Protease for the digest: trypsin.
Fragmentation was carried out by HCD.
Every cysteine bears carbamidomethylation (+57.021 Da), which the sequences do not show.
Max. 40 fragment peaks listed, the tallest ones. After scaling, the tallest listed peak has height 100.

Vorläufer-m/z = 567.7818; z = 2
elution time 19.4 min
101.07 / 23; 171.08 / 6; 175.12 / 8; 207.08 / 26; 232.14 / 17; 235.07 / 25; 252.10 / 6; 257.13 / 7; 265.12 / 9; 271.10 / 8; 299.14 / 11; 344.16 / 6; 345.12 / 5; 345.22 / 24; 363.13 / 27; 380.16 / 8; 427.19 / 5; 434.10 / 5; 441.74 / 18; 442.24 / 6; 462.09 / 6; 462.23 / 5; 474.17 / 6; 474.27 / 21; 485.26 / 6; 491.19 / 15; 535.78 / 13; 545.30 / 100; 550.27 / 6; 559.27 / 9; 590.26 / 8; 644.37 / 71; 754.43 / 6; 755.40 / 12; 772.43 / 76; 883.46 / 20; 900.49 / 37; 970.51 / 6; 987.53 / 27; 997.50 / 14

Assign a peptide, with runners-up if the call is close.
* M[Oxidation]SQQVAELGR, 99%

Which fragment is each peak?
101.07 = Q immonium, 171.08 = b2-64, 175.12 = y1, 207.08 = a2, 232.14 = y2, 235.07 = b2, 257.13 = internal-QQ, 299.14 = b3-64, 344.16 = internal-SQQ, 345.12 = b3-18, 345.22 = y3, 363.13 = b3, 427.19 = b4-64, 441.74 = y8-18^2+, 442.24 = y8-17^2+, 474.17 = b4-17, 474.27 = y4, 485.26 = y9-18^2+, 491.19 = b4, 535.78 = prec-64^2+, 545.30 = y5, 559.27 = prec-17^2+, 590.26 = b5, 644.37 = y6, 754.43 = y7-18, 755.40 = y7-17, 772.43 = y7, 883.46 = y8-17, 900.49 = y8, 987.53 = y9

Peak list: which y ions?
y1, y2, y3, y4, y5, y6, y7, y8 and y9.

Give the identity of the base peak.
m/z 545.30: y5, the last 5 residues (AELGR), charge 1+.

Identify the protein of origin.
Nesprin-1 (SYNE1, Q8NF91), residues 5602 to 5611.